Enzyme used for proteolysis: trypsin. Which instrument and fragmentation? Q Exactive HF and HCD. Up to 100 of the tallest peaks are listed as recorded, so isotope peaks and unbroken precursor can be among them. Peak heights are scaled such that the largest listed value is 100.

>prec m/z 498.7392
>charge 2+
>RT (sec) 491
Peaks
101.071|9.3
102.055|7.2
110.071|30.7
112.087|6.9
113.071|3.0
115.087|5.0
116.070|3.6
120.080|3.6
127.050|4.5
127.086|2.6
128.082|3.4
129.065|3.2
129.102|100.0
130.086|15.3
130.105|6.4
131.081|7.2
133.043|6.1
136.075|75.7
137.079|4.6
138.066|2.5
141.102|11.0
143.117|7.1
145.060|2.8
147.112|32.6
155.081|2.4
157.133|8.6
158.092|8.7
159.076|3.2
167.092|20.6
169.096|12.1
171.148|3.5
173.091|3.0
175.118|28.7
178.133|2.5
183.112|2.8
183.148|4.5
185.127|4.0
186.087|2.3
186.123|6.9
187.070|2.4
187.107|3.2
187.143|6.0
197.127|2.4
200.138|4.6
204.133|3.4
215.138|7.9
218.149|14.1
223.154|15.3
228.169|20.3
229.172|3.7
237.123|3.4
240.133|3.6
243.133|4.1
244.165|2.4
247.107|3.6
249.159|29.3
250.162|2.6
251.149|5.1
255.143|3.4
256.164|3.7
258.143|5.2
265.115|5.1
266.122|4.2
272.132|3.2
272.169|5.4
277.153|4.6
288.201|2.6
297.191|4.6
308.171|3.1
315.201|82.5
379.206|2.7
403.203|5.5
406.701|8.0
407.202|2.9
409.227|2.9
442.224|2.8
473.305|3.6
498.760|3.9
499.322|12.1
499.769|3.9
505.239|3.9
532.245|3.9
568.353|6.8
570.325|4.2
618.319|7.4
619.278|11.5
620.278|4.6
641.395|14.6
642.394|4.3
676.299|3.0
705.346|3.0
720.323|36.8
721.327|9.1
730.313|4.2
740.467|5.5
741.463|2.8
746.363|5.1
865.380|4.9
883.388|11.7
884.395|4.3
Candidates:
1. IYTSENNR | 0.99
Precursor error: -3.4 ppm | Share of listed intensity explained: 28% | Backbone bonds with an ion: 6 of 7 | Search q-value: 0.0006 | Residues the ladder does not order: none
Ions assigned:
* 102.055 = imm E
* 112.087 = imm R-NH3
* 136.075 = imm Y
* 137.079 = imm Y M+1
* 158.092 = y1-NH3
* 175.118 = y1
* 249.159 = a2
* 250.162 = a2 M+1
* 272.132 = y2-NH3
* 277.153 = b2
* 403.203 = y3
* 532.245 = y4
* 619.278 = y5
* 620.278 = y5 M+1
* 720.323 = y6
* 721.327 = y6 M+1
* 865.380 = y7-H2O
* 883.388 = y7
* 884.395 = y7 M+1